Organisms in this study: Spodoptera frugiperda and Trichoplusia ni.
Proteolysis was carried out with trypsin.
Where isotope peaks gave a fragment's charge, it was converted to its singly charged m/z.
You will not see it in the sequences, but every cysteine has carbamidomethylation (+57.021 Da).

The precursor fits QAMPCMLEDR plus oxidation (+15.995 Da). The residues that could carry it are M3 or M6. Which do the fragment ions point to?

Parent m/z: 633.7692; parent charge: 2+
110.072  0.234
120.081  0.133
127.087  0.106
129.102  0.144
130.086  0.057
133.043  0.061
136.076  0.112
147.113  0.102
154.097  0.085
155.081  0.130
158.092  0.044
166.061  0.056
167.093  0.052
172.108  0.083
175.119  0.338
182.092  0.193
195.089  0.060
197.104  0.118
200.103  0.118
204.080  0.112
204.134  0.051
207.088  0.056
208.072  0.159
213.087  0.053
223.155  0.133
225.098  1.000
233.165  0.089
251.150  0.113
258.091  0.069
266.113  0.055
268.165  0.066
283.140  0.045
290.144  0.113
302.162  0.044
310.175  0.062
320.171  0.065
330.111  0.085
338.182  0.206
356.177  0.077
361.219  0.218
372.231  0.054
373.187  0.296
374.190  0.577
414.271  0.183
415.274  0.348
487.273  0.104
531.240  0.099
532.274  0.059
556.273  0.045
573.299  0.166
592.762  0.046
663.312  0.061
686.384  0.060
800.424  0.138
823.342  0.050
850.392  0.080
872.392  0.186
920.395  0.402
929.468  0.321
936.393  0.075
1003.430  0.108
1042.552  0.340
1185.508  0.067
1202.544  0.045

Putting the modification on M3 matches y5 at 663.312, y6 at 823.342 and y7 at 920.395; putting it on M6 does not. The modified residue is M3: QAM[Oxidation]PCMLEDR.

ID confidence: 0.99
Fragment assignments:
175.119,y1
290.144,y2
532.274,y4
663.312,y5
823.342,y6
920.395,y7
200.103,b2
158.092,y1-NH3
1003.430,y8-CH4SO
182.092,b2-H2O
283.140,b3-CH4SO
330.111,b3-NH3
172.108,a2
133.043,C(cam) immonium